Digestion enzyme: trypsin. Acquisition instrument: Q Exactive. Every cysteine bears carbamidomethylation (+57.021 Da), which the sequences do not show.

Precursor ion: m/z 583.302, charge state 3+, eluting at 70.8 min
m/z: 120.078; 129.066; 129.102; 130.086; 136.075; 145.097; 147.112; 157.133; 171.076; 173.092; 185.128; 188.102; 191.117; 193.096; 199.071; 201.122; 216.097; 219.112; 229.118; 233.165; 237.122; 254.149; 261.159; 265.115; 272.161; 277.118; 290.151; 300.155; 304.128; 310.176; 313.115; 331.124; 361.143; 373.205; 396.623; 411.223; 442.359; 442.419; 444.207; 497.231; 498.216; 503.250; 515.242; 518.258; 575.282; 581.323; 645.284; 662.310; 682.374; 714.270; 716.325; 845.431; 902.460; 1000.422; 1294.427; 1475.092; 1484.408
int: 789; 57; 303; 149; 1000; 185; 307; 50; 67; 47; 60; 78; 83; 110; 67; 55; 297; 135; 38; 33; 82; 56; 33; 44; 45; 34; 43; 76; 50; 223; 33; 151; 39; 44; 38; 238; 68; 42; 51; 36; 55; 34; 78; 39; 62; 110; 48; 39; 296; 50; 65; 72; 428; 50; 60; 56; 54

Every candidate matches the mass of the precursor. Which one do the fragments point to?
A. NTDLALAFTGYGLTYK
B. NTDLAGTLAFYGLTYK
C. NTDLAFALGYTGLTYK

Candidate C: NTDLAFALGYTGLTYK. b and y ions with a match: 9 for A, 8 for B and 12 for C.

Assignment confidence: almost certain
Peak labels: 147.112: y1 +K, 310.176: y2 +Y, 411.223: y3 +T, 581.323: y5 +GL, 682.374: y6 +T, 845.431: y7 +Y, 902.460: y8 +G, 216.097: b2 +NT, 331.124: b3 +D, 444.207: b4 +L, 515.242: b5 +A, 662.310: b6 +F, 129.102: y1-H2O, 130.086: y1-NH3, 199.071: b2-NH3, 313.115: b3-H2O, 497.231: b5-H2O, 498.216: b5-NH3, 645.284: b6-NH3, 716.325: b7-NH3, 188.102: a2, 157.133: internal LA-CO, 185.128: internal LA, 191.117: internal AF-CO, 201.122: internal DL-CO, 219.112: internal AF, 229.118: internal DL, 237.122: internal YT-CO, 254.149: internal TGL-H2O, 265.115: internal YT, 272.161: internal TGL, 290.151: internal AFA, 300.155: internal DLA, 373.205: internal TGLT, 120.078: imm(F), 136.075: imm(Y)